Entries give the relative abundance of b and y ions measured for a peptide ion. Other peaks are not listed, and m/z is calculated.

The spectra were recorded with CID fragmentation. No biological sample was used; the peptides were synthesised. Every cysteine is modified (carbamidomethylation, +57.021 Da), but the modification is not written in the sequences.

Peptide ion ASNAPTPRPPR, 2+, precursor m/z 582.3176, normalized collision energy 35
  m_z:175.119 intensity:13 annotation:y1
  m_z:272.172 intensity:6 annotation:y2
  m_z:273.119 intensity:31 annotation:b3
  m_z:311.693 intensity:13 annotation:y5^2+
  m_z:344.156 intensity:39 annotation:b4
  m_z:369.224 intensity:91 annotation:y3
  m_z:410.743 intensity:56 annotation:y7^2+
  m_z:441.209 intensity:4 annotation:b5
  m_z:446.735 intensity:52 annotation:b9^2+
  m_z:495.262 intensity:9 annotation:b10^2+
  m_z:503.283 intensity:22 annotation:y9^2+
  m_z:525.326 intensity:15 annotation:y4
  m_z:542.257 intensity:15 annotation:b6
  m_z:546.799 intensity:28 annotation:y10^2+
  m_z:622.378 intensity:26 annotation:y5
  m_z:723.426 intensity:7 annotation:y6
  m_z:795.411 intensity:100 annotation:b8
  m_z:820.479 intensity:76 annotation:y7
  m_z:891.516 intensity:6 annotation:y8
  m_z:892.464 intensity:6 annotation:b9
  m_z:989.516 intensity:13 annotation:b10

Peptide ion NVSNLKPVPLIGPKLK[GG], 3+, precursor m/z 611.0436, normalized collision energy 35
  m_z:214.119 intensity:10 annotation:b2
  m_z:261.156 intensity:4 annotation:y1
  m_z:300.197 intensity:9 annotation:y4^2+
  m_z:301.151 intensity:1 annotation:b3
  m_z:328.708 intensity:7 annotation:y5^2+
  m_z:374.240 intensity:2 annotation:y2
  m_z:385.250 intensity:10 annotation:y6^2+
  m_z:415.194 intensity:1 annotation:b4
  m_z:426.751 intensity:2 annotation:b8^2+
  m_z:475.277 intensity:17 annotation:b9^2+
  m_z:490.319 intensity:40 annotation:y8^2+
  m_z:502.335 intensity:5 annotation:y3
  m_z:528.278 intensity:15 annotation:b5
  m_z:531.819 intensity:29 annotation:b10^2+
  m_z:539.853 intensity:3 annotation:y9^2+
  m_z:588.379 intensity:100 annotation:y10^2+
  m_z:599.388 intensity:87 annotation:y4
  m_z:616.872 intensity:2 annotation:b12^2+
  m_z:652.427 intensity:7 annotation:y11^2+
  m_z:656.409 intensity:93 annotation:y5
  m_z:665.398 intensity:1 annotation:b13^2+
  m_z:708.969 intensity:4 annotation:y12^2+
  m_z:729.446 intensity:2 annotation:b14^2+
  m_z:753.425 intensity:3 annotation:b7
  m_z:765.990 intensity:12 annotation:y13^2+
  m_z:769.493 intensity:29 annotation:y6
  m_z:785.988 intensity:12 annotation:b15^2+
  m_z:809.506 intensity:65 annotation:y14^2+
  m_z:852.494 intensity:23 annotation:b8
  m_z:859.040 intensity:8 annotation:y15^2+
  m_z:882.577 intensity:4 annotation:y7
  m_z:979.630 intensity:3 annotation:y8
  m_z:1062.631 intensity:19 annotation:b10
  m_z:1175.751 intensity:3 annotation:y10
  m_z:1232.736 intensity:1 annotation:b12

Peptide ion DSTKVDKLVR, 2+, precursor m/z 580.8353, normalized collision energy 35
  m_z:175.119 intensity:6 annotation:y1
  m_z:274.187 intensity:3 annotation:y2
  m_z:304.114 intensity:1 annotation:b3
  m_z:387.271 intensity:7 annotation:y3
  m_z:429.282 intensity:14 annotation:y7^2+
  m_z:432.209 intensity:3 annotation:b4
  m_z:444.245 intensity:3 annotation:b8^2+
  m_z:479.806 intensity:29 annotation:y8^2+
  m_z:493.779 intensity:2 annotation:b9^2+
  m_z:515.366 intensity:50 annotation:y4
  m_z:523.322 intensity:100 annotation:y9^2+
  m_z:531.277 intensity:13 annotation:b5
  m_z:630.393 intensity:47 annotation:y5
  m_z:646.304 intensity:18 annotation:b6
  m_z:729.462 intensity:61 annotation:y6
  m_z:774.399 intensity:2 annotation:b7
  m_z:857.557 intensity:12 annotation:y7
  m_z:887.483 intensity:2 annotation:b8
  m_z:958.604 intensity:3 annotation:y8
  m_z:986.552 intensity:7 annotation:b9

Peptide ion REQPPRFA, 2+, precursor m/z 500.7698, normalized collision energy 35
  m_z:237.123 intensity:19 annotation:y2
  m_z:256.135 intensity:2 annotation:b4^2+
  m_z:286.151 intensity:32 annotation:b2
  m_z:294.169 intensity:1 annotation:y5^2+
  m_z:304.661 intensity:1 annotation:b5^2+
  m_z:358.198 intensity:1 annotation:y6^2+
  m_z:382.712 intensity:100 annotation:b6^2+
  m_z:393.224 intensity:3 annotation:y3
  m_z:414.210 intensity:59 annotation:b3
  m_z:422.719 intensity:3 annotation:y7^2+
  m_z:456.246 intensity:37 annotation:b7^2+
  m_z:490.277 intensity:3 annotation:y4
  m_z:511.262 intensity:7 annotation:b4
  m_z:587.330 intensity:42 annotation:y5
  m_z:608.315 intensity:5 annotation:b5
  m_z:715.389 intensity:35 annotation:y6
  m_z:844.431 intensity:20 annotation:y7

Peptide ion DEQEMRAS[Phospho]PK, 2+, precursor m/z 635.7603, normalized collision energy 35
  m_z:244.166 intensity:23 annotation:y2
  m_z:245.077 intensity:6 annotation:b2
  m_z:373.135 intensity:6 annotation:b3
  m_z:385.175 intensity:3 annotation:y6^2+
  m_z:411.164 intensity:11 annotation:y3
  m_z:449.696 intensity:1 annotation:y7^2+
  m_z:482.201 intensity:12 annotation:y4
  m_z:502.178 intensity:8 annotation:b4
  m_z:513.726 intensity:9 annotation:y8^2+
  m_z:514.181 intensity:5 annotation:b8^2+
  m_z:562.708 intensity:5 annotation:b9^2+
  m_z:578.247 intensity:100 annotation:y9^2+
  m_z:769.343 intensity:14 annotation:y6
  m_z:789.320 intensity:19 annotation:b6
  m_z:860.357 intensity:19 annotation:b7
  m_z:898.385 intensity:7 annotation:y7
  m_z:1026.444 intensity:3 annotation:y8
  m_z:1027.355 intensity:4 annotation:b8
  m_z:1124.408 intensity:2 annotation:b9

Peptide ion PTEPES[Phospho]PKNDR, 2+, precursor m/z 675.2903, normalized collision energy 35
  m_z:328.150 intensity:3 annotation:b3
  m_z:463.192 intensity:2 annotation:y7^2+
  m_z:511.719 intensity:5 annotation:y8^2+
  m_z:554.246 intensity:1 annotation:b5
  m_z:576.240 intensity:1 annotation:y9^2+
  m_z:626.764 intensity:100 annotation:y10^2+
  m_z:629.337 intensity:6 annotation:y5
  m_z:796.335 intensity:1 annotation:y6
  m_z:925.378 intensity:2 annotation:y7
  m_z:1022.430 intensity:6 annotation:y8
  m_z:1175.462 intensity:2 annotation:b10

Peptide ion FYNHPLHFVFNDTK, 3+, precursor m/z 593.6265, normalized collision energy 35
  m_z:248.160 intensity:16 annotation:y2
  m_z:311.139 intensity:2 annotation:b2
  m_z:425.182 intensity:2 annotation:b3
  m_z:435.721 intensity:2 annotation:y7^2+
  m_z:455.222 intensity:12 annotation:b7^2+
  m_z:477.230 intensity:3 annotation:y4
  m_z:504.251 intensity:6 annotation:y8^2+
  m_z:528.756 intensity:18 annotation:b8^2+
  m_z:562.241 intensity:5 annotation:b4
  m_z:578.290 intensity:8 annotation:b9^2+
  m_z:609.319 intensity:10 annotation:y10^2+
  m_z:624.299 intensity:11 annotation:y5
  m_z:651.825 intensity:5 annotation:b10^2+
  m_z:677.849 intensity:6 annotation:y11^2+
  m_z:708.846 intensity:1 annotation:b11^2+
  m_z:723.367 intensity:9 annotation:y6
  m_z:734.870 intensity:30 annotation:y12^2+
  m_z:766.359 intensity:100 annotation:b12^2+
  m_z:772.378 intensity:3 annotation:b6
  m_z:816.402 intensity:10 annotation:y13^2+
  m_z:870.436 intensity:9 annotation:y7
  m_z:909.437 intensity:4 annotation:b7
  m_z:1155.573 intensity:2 annotation:b9
  m_z:1217.631 intensity:1 annotation:y10